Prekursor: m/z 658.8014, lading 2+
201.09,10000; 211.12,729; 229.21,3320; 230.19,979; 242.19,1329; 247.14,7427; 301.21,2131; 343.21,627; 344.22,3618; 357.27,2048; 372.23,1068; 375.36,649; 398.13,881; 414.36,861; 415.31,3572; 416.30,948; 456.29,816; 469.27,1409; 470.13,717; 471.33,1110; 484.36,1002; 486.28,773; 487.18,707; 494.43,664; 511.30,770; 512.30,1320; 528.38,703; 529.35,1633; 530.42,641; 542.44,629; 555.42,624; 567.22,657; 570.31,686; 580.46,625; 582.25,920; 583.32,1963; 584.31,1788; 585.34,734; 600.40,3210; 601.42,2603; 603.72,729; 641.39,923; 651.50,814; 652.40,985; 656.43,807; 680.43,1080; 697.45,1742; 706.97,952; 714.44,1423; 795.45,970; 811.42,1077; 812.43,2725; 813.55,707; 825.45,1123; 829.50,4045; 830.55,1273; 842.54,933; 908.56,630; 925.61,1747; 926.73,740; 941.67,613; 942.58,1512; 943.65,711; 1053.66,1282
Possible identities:
- DIDANANDLQVE: almost certain
Modifications: none | Formula: C53H85N15O24 | Explained intensity: 62% | Precursor neutral mass: 1315.588 Da | Peptide ends: one end was not made by the enzyme
Peak assignments:
- a2, 201.09
- b2-H2O, 211.12
- b2, 229.21
- y2, 247.14
- b3, 344.22
- y3-H2O, 357.27
- y3, 375.36
- b4, 415.31
- b4 13C, 416.30
- y4-NH3, 471.33
- b5-H2O, 511.30
- b5-NH3, 512.30
- b5, 529.35
- b5 13C, 530.42
- b6-NH3, 583.32
- b6, 600.40
- b7-NH3, 697.45
- b7, 714.44
- b8-H2O, 811.42
- b8-NH3, 812.43
- b8-NH3 13C, 813.55
- b8, 829.50
- b8 13C, 830.55
- b9, 942.58
- b9 13C, 943.65
- b10-NH3, 1053.66

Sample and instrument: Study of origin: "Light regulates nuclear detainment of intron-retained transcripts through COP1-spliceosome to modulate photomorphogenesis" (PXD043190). Sample organism: Arabidopsis thaliana. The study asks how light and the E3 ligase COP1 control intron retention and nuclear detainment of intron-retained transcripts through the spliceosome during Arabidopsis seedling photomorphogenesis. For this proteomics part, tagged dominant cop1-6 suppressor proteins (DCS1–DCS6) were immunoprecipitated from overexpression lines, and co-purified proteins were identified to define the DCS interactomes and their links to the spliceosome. Sample conditions: genotype: DCS4 overexpression (Flag tag); treatment: immunoprecipitation bait DCS4 (Flag tag). The protease here was trypsin. Which instrument and fragmentation? Orbitrap Fusion and HCD. Low-resolution MS/MS; allow 0.5 m/z on fragment masses.